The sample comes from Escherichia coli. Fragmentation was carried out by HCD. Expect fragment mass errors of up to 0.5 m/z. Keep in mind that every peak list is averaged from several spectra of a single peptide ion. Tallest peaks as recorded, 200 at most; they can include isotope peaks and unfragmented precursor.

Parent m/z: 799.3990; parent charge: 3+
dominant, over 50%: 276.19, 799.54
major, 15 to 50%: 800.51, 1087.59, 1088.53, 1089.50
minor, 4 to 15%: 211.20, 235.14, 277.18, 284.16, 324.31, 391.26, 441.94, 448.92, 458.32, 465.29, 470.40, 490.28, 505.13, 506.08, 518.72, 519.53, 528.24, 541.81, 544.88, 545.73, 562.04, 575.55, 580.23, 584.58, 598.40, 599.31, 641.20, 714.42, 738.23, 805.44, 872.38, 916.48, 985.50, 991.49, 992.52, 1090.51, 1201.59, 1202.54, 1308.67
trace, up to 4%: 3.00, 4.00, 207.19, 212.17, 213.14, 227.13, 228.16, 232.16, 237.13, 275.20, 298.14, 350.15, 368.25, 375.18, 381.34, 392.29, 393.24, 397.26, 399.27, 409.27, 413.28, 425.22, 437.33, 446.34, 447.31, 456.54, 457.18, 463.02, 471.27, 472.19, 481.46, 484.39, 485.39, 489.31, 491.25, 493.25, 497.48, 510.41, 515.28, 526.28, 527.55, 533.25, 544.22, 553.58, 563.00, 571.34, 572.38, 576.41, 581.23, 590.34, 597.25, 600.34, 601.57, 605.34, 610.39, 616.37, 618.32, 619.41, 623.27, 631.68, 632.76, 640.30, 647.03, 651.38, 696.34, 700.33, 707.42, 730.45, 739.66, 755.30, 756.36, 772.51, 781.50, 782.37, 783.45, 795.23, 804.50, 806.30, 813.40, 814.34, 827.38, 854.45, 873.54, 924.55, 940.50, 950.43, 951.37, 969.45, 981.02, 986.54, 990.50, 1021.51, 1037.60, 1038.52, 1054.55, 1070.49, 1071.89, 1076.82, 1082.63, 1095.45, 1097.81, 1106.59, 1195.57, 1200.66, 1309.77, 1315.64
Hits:
#1 ASPHDDDKPIL(+6)LPGEWEVN(deam)TR | high
Order not shown by the fragments: A1-P3, H4-D6, K8-L11, G14-E15, E17-V18, T20-R21
Peak identities: y2+ (276.19), b4-H2O+ (375.18), y3+ (391.26), y9++ (544.88), b11++ (598.40), y5+ (619.41), b6+ (623.27), y18+++ (714.42), b7+ (738.23), y6+ (805.44), y6+ iso1 (806.30), y7-H2O+ (916.48), y8+ (991.49), y8+ iso1 (992.52), y9-H2O+ (1070.49), y9+ (1088.53), y9+ iso1 (1089.50), b11+ (1195.57), y10+ (1201.59), y10+ iso1 (1202.54), b12+ (1308.67), b12+ iso1 (1309.77)